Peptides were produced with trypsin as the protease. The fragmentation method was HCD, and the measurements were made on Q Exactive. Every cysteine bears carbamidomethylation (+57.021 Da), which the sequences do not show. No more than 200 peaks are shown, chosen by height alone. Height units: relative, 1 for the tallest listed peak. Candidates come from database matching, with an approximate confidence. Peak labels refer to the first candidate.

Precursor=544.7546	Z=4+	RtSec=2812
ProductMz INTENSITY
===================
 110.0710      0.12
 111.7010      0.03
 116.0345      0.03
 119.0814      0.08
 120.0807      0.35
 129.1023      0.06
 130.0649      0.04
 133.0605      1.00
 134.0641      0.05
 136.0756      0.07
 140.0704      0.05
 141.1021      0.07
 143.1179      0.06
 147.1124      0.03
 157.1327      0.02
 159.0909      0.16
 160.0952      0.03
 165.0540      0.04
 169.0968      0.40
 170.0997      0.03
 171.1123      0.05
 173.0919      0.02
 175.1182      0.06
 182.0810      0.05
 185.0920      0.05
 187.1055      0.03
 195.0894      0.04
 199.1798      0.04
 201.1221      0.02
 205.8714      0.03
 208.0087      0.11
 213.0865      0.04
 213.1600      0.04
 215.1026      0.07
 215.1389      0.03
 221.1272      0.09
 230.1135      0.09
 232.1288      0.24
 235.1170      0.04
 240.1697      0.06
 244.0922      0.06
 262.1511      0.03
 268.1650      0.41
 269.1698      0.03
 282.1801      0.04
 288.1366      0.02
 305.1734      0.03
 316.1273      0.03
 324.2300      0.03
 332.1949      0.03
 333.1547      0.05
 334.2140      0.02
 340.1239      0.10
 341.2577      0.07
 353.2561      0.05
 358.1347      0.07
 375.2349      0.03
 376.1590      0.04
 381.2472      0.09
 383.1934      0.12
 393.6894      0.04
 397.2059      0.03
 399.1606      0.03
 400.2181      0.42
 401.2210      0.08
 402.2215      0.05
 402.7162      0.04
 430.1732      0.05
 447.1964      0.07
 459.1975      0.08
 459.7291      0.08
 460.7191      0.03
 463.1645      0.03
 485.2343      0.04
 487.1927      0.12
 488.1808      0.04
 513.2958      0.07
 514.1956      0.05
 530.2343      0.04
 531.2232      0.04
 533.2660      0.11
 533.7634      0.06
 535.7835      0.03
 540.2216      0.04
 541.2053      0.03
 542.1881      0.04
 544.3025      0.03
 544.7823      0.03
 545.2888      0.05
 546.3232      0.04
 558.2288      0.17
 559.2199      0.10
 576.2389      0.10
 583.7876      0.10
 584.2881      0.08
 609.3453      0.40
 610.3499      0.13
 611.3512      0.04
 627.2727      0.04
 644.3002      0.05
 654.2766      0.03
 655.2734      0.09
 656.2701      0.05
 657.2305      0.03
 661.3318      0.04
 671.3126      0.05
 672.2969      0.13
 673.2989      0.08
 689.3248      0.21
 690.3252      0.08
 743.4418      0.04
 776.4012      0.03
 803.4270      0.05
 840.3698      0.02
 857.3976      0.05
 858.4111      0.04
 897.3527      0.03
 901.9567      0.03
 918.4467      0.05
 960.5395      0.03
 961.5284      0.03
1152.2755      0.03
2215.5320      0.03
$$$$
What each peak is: 609.3453 = y5, 120.0807 = F immonium, 159.0909 = W immonium, 610.3499 = y5 isotope, 110.0710 = H immonium, 533.2660 = y9²⁺, 583.7876 = y10²⁺, 584.2881 = y10²⁺ isotope, 459.7291 = y8²⁺, 175.1182 = y1, 533.7634 = y9²⁺ isotope, 803.4270 = y7, 918.4467 = y8, 611.3512 = y5 2nd isotope, 213.0865 = b2-H2O, 399.1606 = b3-H2O, 375.2349 = y3, 305.1734 = y5²⁺, 262.1511 = y2, 897.3527 = b7, 160.0952 = W immonium isotope
Peptide call: ETWEM[Oxidation]FGITFDGHPHLSR (confidence 99%)
Monoisotopic mass: 2174.9844 Da
Precursor mass error: +2.3 ppm
Backbone bonds with an ion: 9 of 17
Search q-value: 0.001
Order taken from the database: E1-G7, G12-H13, P14-H15